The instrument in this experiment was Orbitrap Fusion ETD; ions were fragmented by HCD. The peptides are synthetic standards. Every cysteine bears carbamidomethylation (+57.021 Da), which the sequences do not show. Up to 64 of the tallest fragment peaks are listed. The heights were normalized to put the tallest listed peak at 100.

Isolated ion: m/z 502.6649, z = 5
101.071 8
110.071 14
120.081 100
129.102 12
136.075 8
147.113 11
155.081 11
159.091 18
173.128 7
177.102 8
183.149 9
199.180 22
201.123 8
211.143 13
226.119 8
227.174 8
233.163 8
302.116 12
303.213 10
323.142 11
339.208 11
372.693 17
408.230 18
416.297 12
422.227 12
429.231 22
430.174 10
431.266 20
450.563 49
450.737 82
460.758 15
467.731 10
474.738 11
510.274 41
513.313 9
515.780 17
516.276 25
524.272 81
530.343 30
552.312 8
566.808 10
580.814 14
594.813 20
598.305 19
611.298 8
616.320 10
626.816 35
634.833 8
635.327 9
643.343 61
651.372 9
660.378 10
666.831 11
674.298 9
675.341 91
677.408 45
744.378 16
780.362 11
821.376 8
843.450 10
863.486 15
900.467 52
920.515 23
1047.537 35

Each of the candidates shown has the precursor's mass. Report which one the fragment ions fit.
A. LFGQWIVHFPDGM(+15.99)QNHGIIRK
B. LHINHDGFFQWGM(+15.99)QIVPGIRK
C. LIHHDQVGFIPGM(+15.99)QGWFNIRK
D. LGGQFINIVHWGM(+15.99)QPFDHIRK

Answer: C
b and y ions matched: 5 for A, 5 for B, 24 for C and 6 for D.

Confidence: very high
Matched peaks: 120.081 [imm(F)]; 675.341 [y11++]; 450.737 [b8++]; 524.272 [b9++]; 643.343 [y11-CH4SO++]; 900.467 [b8]; 450.563 [y11+++]; 677.408 [y5]; 1047.537 [b9]; 626.816 [y10++]; 530.343 [y4]; 516.276 [y8-NH3++]; 920.515 [y7]; 199.180 [a2]; 594.813 [y10-CH4SO++]; 598.305 [y9++]; 159.091 [imm(W)]; 372.693 [b6++]; 744.378 [b6]; 863.486 [y6]; 460.758 [y7++]; 580.814 [b10++]; 110.071 [imm(H)]; 211.143 [internal IP]; 422.227 [b7++]; 302.116 [internal PGM(+15.99)]; 416.297 [y3]; 129.102 [y1-H2O]; 666.831 [y11-NH3++]; 147.113 [y1]; 339.208 [y5++]; 155.081 [internal PG]; 303.213 [y2]; 660.378 [y5-NH3]; 843.450 [b7]; 430.174 [internal PGM(+15.99)Q]; 616.320 [b5]; 513.313 [y4-NH3]; 183.149 [internal IP-CO]; 101.071 [imm(Q)]; 227.174 [b2]